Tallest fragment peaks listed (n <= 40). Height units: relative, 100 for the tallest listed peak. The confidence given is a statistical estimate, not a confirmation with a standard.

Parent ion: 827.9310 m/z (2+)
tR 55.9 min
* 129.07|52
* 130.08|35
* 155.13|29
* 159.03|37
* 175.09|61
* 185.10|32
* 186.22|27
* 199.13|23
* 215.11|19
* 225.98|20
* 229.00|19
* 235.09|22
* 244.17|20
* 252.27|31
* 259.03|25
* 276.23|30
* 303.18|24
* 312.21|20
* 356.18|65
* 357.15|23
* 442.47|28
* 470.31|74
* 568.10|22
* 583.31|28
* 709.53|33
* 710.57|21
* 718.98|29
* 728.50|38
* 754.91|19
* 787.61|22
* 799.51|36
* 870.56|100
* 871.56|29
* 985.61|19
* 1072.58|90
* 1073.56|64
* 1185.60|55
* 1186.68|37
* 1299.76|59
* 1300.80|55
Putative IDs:
- FAHNISDAAPELLTR [99%]
Modifications: none
Theoretical neutral mass: 1653.8475 Da
Precursor mass error: -0.0 ppm
Bonds covered: 10 of 14
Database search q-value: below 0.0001
Source protein: Cytoplasmic peptidase PepQ (pepQ, I7FL25)
Protein positions: 356-370
Taxon: Mycolicibacterium smegmatis
Neutral mass: 1653.847 Da
Residues whose order the peaks leave open: F1-A2, P10-L13
Fragment matches: 175.09: y1, 276.23: y2, 728.50: y6, 799.51: y7, 870.56: y8, 985.61: y9, 1072.58: y10, 1185.60: y11, 1299.76: y12, 718.98: y13 2+, 356.18: b3, 470.31: b4, 583.31: b5, 357.15: b3 iso1, 871.56: y8 iso1, 1073.56: y10 iso1, 1186.68: y11 iso1, 1300.80: y12 iso1

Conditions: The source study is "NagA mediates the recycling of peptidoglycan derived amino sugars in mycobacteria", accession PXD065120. The sample under study is from Mycolicibacterium smegmatis. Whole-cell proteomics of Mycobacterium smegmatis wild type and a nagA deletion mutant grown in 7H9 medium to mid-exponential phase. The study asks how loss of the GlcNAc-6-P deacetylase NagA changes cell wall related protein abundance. Experimental condition: material: whole cells; medium: Middlebrook 7H9; time: mid-exponential phase (OD600 0.8); genotype: nagA deletion mutant. Digestion protease: trypsin. Source instrument: Orbitrap Fusion. Fragment m/z values are accurate only to about 0.5.